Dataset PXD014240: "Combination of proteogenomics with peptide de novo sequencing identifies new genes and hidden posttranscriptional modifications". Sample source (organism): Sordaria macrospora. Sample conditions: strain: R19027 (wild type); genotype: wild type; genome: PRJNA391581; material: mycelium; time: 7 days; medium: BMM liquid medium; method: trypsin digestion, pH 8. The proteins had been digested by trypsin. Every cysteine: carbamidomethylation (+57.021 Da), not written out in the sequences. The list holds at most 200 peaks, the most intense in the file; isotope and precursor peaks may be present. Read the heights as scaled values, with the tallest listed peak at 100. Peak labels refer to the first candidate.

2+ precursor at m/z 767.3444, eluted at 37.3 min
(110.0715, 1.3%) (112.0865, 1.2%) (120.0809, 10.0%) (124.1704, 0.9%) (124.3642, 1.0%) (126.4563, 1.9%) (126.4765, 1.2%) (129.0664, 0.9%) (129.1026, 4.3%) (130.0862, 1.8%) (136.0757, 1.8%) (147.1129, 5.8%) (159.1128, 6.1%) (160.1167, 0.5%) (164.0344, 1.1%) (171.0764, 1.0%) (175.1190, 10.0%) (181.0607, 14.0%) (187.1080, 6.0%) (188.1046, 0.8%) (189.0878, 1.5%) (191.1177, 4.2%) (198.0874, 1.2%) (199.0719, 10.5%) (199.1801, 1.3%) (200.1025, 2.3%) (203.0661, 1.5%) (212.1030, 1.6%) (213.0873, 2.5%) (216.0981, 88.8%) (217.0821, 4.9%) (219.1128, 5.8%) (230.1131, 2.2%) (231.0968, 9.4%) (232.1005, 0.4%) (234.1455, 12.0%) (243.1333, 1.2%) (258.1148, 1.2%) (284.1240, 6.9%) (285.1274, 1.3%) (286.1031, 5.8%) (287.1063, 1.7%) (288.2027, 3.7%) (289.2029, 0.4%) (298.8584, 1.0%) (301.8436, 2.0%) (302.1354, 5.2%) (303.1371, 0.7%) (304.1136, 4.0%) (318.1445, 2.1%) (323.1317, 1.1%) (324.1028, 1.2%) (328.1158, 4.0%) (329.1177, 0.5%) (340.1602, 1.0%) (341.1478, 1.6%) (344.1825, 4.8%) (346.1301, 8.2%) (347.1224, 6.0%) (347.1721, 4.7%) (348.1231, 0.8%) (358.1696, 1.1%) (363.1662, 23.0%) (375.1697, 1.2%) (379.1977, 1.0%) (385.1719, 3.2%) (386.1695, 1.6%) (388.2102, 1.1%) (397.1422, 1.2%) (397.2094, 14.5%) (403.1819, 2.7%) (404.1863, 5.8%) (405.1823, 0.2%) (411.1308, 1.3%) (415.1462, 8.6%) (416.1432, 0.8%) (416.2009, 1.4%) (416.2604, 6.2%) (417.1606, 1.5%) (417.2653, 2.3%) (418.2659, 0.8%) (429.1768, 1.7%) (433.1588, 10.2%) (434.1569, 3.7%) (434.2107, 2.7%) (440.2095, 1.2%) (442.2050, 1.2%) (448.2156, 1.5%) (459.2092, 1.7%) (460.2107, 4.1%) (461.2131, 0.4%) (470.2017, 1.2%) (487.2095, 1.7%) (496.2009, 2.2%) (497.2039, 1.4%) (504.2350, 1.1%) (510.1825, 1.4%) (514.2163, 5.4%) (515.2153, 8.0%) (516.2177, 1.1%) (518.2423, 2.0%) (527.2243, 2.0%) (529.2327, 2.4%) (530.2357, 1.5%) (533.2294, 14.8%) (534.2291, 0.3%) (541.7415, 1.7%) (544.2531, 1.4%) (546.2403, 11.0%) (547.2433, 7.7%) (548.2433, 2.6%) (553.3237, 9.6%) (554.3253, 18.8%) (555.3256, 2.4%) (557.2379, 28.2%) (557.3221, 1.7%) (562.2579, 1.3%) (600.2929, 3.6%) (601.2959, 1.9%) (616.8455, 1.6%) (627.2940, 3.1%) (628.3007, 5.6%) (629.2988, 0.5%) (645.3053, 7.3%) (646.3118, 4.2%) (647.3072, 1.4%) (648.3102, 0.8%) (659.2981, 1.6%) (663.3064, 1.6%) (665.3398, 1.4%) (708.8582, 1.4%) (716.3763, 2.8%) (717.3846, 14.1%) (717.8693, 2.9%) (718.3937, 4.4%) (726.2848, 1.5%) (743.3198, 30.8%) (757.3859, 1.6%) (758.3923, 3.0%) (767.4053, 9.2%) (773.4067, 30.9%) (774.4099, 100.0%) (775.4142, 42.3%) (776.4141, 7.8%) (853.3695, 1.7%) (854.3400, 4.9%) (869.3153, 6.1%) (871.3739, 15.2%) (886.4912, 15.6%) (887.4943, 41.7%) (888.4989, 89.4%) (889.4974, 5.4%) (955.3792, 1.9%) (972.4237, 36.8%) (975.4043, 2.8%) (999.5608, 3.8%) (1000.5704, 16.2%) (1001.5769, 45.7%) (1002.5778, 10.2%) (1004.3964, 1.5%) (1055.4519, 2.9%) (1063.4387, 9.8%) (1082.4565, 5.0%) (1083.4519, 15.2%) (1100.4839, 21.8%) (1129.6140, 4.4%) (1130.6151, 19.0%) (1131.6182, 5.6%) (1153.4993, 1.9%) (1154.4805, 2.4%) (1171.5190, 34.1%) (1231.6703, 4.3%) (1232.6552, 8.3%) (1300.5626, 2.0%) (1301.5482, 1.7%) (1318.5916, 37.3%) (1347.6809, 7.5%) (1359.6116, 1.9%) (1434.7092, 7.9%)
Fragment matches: y1 +K (147.11), y2 +S (234.15), y3 +Y (397.21), y4 +C (557.24), y5 +W (743.32), y6 +Q (871.37), y7 +T (972.42), y8 +Q (1100.48), y9 +A (1171.52), y10 +F (1318.59), b2 +SQ (216.10), b3 +F (363.17), b5 +AQ (562.26), b6 +T (663.31), y1-18 (129.10), y1-17 (130.09), y3-18 (379.20), y5-17 (726.28), y6-18 (853.37), y8-17 (1083.45), y8-18^2 (541.74), y9-18 (1153.50), b2-18 (198.09), b2-17 (199.07), b5-18 (544.25), b6-18 (645.31), a2 (188.10), int. QTQ-18 (340.16), int. QFA (347.17), int. QTQ (358.17), int. CYS (411.13), int. WCY (510.18), Imm-F (120.08), Imm-Y (136.08), b6-18 isotope (646.31)
Sequences that fit:
* SQFAQTQWCYSK - almost certain
PTMs: only the fixed ones | Theoretical neutral mass: 1532.6718 Da | Share of listed intensity explained: 33% | Source protein: Fumarylacetoacetase-like C-terminal domain-containing protein (SMACR_01852, A0A8S9A0D3) | Species: Sordaria macrospora | Measured neutral mass: 1532.674 Da